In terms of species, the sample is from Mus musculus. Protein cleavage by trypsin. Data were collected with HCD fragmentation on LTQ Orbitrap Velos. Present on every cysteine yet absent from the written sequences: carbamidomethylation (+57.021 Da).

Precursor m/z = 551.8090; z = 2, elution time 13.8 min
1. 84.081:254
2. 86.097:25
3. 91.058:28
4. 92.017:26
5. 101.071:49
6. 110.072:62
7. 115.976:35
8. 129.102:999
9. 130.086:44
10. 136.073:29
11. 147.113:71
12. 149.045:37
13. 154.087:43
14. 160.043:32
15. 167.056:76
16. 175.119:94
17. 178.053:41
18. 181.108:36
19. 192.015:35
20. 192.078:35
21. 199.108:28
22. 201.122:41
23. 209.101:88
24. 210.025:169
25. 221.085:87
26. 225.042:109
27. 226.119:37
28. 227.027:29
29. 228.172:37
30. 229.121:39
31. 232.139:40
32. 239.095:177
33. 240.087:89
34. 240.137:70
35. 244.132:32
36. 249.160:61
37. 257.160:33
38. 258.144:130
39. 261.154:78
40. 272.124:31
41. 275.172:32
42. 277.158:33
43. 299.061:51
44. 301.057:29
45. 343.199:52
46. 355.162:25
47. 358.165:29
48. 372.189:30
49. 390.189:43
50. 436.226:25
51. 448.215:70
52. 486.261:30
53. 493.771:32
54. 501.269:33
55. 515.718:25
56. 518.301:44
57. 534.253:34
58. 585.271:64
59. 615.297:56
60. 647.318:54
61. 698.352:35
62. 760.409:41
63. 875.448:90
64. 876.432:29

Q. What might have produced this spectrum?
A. VKDIEKENK [99%]

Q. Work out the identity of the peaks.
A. 84.08 (K-NH3 immonium), 86.10 (L/I immonium), 129.10 (y1-H2O), 130.09 (y1-NH3), 147.11 (y1), 228.17 (b2), 244.13 (y2-NH3), 261.15 (y2), 343.20 (b3), 372.19 (y3-H2O), 390.19 (y3), 493.77 (y8-NH3 2+), 501.27 (y4-NH3), 518.30 (y4), 647.32 (y5), 760.41 (y6), 875.45 (y7)

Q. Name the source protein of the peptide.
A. Girdin (Ccdc88a, Q5SNZ0), residues 582 to 590.

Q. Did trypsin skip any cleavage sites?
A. Yes; the enzyme missed 2, after K2 and K6.

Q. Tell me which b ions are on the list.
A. b2 and b3.